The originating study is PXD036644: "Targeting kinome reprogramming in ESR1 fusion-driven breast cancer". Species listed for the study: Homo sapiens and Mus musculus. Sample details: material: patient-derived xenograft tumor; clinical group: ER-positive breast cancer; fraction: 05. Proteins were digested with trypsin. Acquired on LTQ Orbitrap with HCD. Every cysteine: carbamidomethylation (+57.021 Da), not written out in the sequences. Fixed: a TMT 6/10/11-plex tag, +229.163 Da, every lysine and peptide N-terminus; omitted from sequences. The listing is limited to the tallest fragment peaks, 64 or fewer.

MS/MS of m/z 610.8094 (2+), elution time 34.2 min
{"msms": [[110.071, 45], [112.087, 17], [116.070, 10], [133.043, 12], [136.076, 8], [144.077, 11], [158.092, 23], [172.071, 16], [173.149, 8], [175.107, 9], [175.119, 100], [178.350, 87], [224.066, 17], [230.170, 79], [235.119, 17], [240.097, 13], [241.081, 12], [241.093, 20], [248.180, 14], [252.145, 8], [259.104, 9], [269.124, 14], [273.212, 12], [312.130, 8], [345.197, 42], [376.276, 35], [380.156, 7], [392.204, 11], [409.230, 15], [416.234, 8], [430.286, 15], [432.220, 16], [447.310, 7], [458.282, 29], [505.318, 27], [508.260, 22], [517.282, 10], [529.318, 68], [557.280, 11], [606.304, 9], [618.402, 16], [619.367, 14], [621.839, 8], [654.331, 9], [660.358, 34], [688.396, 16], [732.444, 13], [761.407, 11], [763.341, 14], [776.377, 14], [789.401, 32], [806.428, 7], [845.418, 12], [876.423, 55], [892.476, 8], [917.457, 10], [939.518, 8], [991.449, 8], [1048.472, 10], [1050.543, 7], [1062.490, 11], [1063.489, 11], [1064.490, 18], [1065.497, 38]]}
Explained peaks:
175.119: y_1 +R
432.220: y_3 +QE
763.341: y_6 +AME
876.423: y_7 +I
345.197: b_1 +D
458.282: b_2 +I
529.318: b_3 +A
660.358: b_4 +M
789.401: b_5 +E
917.457: b_6 +Q
158.092: y_1-17
430.286: a_2
761.407: a_5
112.087: R-17 immonium
230.170: intact tag
Best match: DIAMEQER - 99%
Mods: only the fixed ones; Chemical formula: C47[13C]4H86N13[15N]O18S; Matched intensity: 42%; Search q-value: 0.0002; Taxon: Homo sapiens; Order not shown by the fragments: none